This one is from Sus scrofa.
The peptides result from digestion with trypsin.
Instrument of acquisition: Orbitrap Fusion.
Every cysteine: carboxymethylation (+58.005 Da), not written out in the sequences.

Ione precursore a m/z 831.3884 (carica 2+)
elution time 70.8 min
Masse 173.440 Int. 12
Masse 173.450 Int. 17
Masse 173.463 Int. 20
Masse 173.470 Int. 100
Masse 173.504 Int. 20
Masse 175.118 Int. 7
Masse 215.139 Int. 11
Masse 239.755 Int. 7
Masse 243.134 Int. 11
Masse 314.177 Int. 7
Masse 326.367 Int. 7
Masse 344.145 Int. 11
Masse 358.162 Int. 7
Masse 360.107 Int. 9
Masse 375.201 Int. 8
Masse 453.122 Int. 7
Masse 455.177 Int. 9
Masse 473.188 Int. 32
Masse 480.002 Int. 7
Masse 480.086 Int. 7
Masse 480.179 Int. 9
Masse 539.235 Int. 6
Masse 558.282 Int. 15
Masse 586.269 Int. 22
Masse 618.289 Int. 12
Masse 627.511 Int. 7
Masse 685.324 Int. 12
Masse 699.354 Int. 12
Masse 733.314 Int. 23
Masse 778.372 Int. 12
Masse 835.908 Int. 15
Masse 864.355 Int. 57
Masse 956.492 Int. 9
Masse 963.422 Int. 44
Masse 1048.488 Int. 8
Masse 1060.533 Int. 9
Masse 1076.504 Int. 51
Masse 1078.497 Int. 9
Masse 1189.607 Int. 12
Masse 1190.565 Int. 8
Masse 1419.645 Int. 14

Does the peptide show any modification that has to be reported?
No, there is none to report.

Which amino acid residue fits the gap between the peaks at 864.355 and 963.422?
The distance between the peaks is 99.067, which fits the residue mass of valine (V), 99.068.

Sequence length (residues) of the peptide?
It contains 14 residues.

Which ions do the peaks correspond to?
375.201 -> y_3 +NNK, 618.289 -> y_5 +DQ, 733.314 -> y_6 +D, 864.355 -> y_7 +M, 963.422 -> y_8 +V, 1076.504 -> y_9 +L, 1189.607 -> y_10 +I, 1419.645 -> y_12 +DD, 243.134 -> b_2 +LE, 358.162 -> b_3 +D, 473.188 -> b_4 +D, 586.269 -> b_5 +I, 699.354 -> b_6 +L, 455.177 -> b_4-H2O, 215.139 -> a_2, 558.282 -> a_5, 344.145 -> int. DDI, 360.107 -> int. EDD

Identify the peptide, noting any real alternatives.
LEDDILVMDDQNNK, 99%

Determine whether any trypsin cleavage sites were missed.
None were missed.

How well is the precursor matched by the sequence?
The error is +0.5 ppm, given a calculated m/z of 831.3880.